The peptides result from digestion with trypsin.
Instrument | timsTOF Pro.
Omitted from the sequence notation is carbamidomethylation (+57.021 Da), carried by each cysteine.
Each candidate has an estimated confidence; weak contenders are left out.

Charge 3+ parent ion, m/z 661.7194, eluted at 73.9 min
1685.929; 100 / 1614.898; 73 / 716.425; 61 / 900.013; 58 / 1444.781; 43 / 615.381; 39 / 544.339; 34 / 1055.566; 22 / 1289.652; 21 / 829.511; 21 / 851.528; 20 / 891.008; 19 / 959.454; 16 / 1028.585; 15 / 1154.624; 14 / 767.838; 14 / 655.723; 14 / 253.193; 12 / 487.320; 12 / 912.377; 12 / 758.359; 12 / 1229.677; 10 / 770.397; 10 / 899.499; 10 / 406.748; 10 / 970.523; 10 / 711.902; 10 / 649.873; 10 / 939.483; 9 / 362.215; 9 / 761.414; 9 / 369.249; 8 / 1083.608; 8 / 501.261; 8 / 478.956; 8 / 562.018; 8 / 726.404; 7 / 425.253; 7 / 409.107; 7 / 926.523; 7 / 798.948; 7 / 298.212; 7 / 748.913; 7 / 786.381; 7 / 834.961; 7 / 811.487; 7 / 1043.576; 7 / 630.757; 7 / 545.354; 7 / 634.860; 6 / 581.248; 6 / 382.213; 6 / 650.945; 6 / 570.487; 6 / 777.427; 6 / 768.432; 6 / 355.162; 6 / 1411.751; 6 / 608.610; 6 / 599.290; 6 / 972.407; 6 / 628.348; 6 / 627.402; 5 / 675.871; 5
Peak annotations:
| m/z | ion |
|---|---|
| 487.320 | y5+ |
| 544.339 | y6+ +G |
| 615.381 | y7+ +A |
| 716.425 | y8+ +T |
| 829.511 | y9+ +L |
| 1229.677 | y13+ |
| 1444.781 | y15+ +SK |
| 1614.898 | y17+ +GI |
| 1685.929 | y18+ +A |
| 900.013 | y19++ +I |
| 298.212 | b3+ +ALI |
| 369.249 | b4+ +A |
| 811.487 | b9+ |
| 926.523 | b10+ +D |
| 1055.566 | b11+ +E |
| 1154.624 | b12+ +V |
| 748.913 | b16++ |
| 777.427 | b17++ +G |
| 406.748 | y9-NH3++ |
| 798.948 | y17-H2O++ |
| 834.961 | y18-NH3++ |
| 891.008 | y19-H2O++ |
| 675.871 | b14-H2O++ |
| 711.902 | b15-NH3++ |
| 768.432 | b17-H2O++ |
| 655.723 | prec-H2O+++ |
Assignment: ALIAGISKGDEVLTAGGILGK
Confidence in the match: near certain
Modifications: none
Formula: C88H155N23O28
Theoretical neutral mass: 1982.1412 Da
Share of listed intensity explained: 64%
Bond coverage: 14 of 20
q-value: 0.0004
Neutral mass: 1982.136 Da
Stretches of unproven order: A1-L2, G5-I6, S7-K8, I18-K21